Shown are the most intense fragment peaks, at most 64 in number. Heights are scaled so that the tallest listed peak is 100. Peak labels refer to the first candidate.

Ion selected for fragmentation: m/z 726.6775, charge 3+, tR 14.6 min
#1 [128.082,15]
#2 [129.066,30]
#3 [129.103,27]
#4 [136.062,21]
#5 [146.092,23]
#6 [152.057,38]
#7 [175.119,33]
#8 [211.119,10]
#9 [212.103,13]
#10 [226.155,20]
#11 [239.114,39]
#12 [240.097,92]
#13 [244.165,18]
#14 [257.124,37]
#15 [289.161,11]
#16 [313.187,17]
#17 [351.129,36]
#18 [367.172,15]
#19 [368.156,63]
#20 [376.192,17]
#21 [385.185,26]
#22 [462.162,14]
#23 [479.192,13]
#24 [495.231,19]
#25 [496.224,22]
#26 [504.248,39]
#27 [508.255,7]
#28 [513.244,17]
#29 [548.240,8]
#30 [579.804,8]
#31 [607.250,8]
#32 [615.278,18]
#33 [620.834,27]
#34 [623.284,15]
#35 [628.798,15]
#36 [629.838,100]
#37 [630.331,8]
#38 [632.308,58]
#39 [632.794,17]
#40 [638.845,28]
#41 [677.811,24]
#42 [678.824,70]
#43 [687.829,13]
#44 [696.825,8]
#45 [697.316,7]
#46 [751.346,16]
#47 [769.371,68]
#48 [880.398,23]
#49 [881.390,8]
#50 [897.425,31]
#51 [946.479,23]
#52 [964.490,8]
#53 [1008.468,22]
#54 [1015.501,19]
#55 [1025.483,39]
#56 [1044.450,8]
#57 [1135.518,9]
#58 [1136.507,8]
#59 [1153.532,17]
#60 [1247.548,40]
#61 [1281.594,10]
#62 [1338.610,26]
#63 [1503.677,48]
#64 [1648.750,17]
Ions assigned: 175.119 -> y1; 239.114 -> b2-H2O; 240.097 -> b2-NH3; 257.124 -> b2; 289.161 -> y2; 367.172 -> b3-H2O; 368.156 -> b3-NH3; 376.192 -> y3; 385.185 -> b3; 495.231 -> b4-H2O; 496.224 -> b4-NH3; 504.248 -> y4; 513.244 -> b4; 615.278 -> y5-NH3; 623.284 -> b5-H2O; 632.308 -> y5; 632.794 -> y10-NH3++; 696.825 -> y11-NH3++; 751.346 -> b6-H2O; 769.371 -> b6; 880.398 -> b7-NH3; 897.425 -> b7; 1008.468 -> b8-NH3; 1025.483 -> b8; 1135.518 -> b9-H2O; 1136.507 -> b9-NH3; 1153.532 -> b9; 1281.594 -> b10; 1648.750 -> y13-NH3
Best candidate: QQQQQQQQQQQHQQSNR
Posterior probability: 99%
Modifications: none; Explained intensity: 50%; Bond coverage: 13 of 16; Source protein: GRB10-interacting GYF protein 2 (Gigyf2, Q6Y7W8); Location: 1018-1034; Protein's organism: Mus musculus; Residues whose order the peaks leave open: Q11-H12

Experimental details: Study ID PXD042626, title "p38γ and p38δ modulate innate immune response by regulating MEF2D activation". Sample source (organism): Mus musculus. Protease for the digest: trypsin. The mass spectrometer was Q Exactive HF.